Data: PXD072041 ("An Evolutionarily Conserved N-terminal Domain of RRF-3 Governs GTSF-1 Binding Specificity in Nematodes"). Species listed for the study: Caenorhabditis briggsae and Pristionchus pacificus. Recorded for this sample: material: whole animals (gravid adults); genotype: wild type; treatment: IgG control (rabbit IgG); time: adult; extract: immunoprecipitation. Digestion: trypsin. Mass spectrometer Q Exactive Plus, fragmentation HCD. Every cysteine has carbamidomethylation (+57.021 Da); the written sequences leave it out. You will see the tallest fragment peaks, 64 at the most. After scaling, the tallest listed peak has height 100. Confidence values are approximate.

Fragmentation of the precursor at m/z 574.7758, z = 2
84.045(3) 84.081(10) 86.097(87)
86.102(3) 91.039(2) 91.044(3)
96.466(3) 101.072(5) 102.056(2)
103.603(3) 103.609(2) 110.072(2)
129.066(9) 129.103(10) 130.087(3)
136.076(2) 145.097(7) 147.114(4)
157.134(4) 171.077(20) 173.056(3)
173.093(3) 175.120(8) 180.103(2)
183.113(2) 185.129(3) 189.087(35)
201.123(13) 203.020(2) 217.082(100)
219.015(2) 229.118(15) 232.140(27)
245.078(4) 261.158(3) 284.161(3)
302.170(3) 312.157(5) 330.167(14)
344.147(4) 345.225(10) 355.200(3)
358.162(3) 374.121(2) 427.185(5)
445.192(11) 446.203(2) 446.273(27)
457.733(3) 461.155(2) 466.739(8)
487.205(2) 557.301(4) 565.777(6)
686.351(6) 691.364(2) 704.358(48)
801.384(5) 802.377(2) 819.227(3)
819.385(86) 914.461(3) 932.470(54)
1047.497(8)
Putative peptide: TDLDEETIGR
ID confidence: secure
Modifications: none
Elemental formula: C46H77N13O21
Mass error: +1.2 ppm
Cleavages seen: 8 of 9
Protein: Uncharacterized protein (WBGene00305167, A0A8R1ZCF7)
Location: 231-240
Species: Pristionchus pacificus
Order taken from the database: none
What each peak is:
84.045: E-H2O immonium
86.097: L/I immonium
102.056: E immonium
175.120: y1
189.087: a2
201.123: DL-CO internal
217.082: b2
229.118: DL internal
232.140: y2
245.078: DE internal
302.170: a3
312.157: b3-H2O
330.167: b3
344.147: DLD internal
345.225: y3
358.162: LDE internal
374.121: DEE internal
427.185: b4-H2O
445.192: b4
446.273: y4
457.733: y8-H2O++
466.739: y8++
487.205: LDEE internal
557.301: y5-H2O
686.351: y6-H2O
704.358: y6
819.385: y7
914.461: y8-H2O
932.470: y8
1047.497: y9